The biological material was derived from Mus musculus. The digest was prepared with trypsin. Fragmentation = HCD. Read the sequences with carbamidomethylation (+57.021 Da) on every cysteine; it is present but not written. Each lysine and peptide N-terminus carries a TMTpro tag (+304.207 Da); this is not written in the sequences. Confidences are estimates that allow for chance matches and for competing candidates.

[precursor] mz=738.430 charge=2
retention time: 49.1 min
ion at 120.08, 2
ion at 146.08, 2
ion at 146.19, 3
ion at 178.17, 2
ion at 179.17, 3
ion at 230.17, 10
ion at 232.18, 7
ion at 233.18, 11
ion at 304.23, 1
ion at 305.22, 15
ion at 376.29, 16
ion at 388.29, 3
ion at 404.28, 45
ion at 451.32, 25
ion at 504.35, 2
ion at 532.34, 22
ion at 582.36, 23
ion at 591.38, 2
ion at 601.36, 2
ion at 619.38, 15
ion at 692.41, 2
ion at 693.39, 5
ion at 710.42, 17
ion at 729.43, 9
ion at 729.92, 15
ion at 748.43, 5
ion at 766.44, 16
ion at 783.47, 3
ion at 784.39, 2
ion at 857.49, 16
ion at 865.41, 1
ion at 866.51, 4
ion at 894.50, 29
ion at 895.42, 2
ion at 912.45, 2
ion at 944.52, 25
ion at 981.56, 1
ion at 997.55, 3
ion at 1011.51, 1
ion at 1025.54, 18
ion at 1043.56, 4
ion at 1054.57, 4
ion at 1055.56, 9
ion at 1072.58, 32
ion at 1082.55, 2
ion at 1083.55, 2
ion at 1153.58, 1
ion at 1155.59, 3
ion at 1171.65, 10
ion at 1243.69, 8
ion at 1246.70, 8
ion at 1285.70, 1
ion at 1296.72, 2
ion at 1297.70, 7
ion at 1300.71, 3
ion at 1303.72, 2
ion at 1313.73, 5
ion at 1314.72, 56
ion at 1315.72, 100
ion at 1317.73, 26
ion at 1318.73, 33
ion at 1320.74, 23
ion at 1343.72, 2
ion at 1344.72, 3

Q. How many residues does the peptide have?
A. 7 residues in total.

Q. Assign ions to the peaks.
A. y1 (451.32); y2 (582.36); y3 (710.42); y4 (857.49); y5 (944.52); y6 (1072.58); b1 (404.28); b2 (532.34); b3 (619.38); b4 (766.44); b5 (894.50); b6 (1025.54); y3-18 (692.41); y3-17 (693.39); y6-18 (1054.57); y6-17 (1055.56); b3-18 (601.36); b4-18 (748.43); a1 (376.29); a2 (504.35); a3 (591.38); a5 (866.51); a6 (997.55); parent-18^2+ (729.43); parent-17^2+ (729.92); imm(F) (120.08); cleaved tag (305.22)

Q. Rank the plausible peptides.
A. VQSFQMK, secure

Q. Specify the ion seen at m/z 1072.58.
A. m/z 1072.58 corresponds to y6, i.e. the last 6 residues (QSFQMK), charge 1+.

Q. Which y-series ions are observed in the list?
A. y1, y2, y3, y4, y5 and y6.